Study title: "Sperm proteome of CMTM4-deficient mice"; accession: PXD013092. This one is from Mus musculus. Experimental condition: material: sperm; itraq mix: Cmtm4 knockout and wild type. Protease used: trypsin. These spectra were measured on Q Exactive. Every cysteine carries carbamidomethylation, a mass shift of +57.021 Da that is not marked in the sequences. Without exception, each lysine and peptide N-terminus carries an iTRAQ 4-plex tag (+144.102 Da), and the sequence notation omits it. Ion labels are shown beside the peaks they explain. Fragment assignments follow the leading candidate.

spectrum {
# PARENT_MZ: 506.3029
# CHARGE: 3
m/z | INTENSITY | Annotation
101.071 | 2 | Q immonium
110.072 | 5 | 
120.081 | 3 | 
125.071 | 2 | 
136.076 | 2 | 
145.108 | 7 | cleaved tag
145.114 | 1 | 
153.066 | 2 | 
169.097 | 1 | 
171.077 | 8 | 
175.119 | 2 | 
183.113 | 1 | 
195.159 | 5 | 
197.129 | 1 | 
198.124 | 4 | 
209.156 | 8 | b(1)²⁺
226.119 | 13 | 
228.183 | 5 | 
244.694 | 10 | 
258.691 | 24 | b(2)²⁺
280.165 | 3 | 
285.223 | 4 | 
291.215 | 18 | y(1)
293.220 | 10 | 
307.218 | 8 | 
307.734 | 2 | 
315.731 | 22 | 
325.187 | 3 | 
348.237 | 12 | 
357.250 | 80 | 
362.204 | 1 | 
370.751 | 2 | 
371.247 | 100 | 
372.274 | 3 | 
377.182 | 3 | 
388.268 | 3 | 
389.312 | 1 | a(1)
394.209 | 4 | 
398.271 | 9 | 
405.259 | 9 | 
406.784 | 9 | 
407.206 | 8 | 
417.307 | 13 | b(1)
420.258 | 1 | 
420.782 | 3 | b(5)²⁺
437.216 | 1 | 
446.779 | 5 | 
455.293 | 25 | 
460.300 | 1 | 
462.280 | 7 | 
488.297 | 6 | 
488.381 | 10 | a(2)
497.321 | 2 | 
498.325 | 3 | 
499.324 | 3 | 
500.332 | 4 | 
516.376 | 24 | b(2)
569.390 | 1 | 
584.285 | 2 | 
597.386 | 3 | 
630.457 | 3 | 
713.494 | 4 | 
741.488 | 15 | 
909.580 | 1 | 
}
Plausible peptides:
- KVQVPEEQK | moderate, 70%